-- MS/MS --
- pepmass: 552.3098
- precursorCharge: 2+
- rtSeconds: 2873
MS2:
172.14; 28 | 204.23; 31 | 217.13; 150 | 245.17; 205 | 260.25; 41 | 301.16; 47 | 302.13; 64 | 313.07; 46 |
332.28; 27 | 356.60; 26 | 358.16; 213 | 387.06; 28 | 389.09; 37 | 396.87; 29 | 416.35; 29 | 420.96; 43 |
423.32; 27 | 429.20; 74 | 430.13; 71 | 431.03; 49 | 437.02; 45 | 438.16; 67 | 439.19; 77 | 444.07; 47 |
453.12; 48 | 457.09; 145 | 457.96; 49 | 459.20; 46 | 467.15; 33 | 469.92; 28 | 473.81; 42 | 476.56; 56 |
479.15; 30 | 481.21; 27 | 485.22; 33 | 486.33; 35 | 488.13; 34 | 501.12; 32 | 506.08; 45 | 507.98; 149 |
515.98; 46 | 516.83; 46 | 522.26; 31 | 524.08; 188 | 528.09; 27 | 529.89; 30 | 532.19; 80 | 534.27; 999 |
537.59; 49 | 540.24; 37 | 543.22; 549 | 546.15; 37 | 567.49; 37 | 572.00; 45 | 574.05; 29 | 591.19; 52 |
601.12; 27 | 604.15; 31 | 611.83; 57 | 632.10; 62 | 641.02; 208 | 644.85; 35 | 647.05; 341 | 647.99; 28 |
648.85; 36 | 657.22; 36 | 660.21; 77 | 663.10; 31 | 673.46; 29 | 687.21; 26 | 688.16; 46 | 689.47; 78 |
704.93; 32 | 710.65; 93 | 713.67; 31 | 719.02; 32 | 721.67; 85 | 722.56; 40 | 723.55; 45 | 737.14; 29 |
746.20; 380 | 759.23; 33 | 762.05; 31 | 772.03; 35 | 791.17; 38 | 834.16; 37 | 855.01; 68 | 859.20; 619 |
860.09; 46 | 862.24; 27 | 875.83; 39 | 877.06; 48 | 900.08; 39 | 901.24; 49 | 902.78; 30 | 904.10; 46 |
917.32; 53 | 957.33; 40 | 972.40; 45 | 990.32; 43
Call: MLLVDTVQGK (near certain, 99%)
Formula: C48H86N12O15S; Theoretical neutral mass: 1102.6056 Da; Precursor error: -0.5 ppm; Share of listed intensity explained: 39%; Bonds covered: 6 of 9; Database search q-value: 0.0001; Measured neutral mass: 1102.605 Da
Ions assigned:
532.19  y5
647.05  y6
746.20  y7
859.20  y8
972.40  y9
245.17  b2
358.16  b3
457.09  b4
957.33  b9
439.19  b4-H2O
217.13  a2
429.20  a4
543.22  precursor-H2O²⁺
457.96  b4 iso1
647.99  y6 iso1
860.09  y8 iso1

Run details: Peptides were generated by digestion with trypsin. Which instrument and fragmentation? Orbitrap Fusion Lumos and CID. Expect fragment mass errors of up to 0.5 m/z.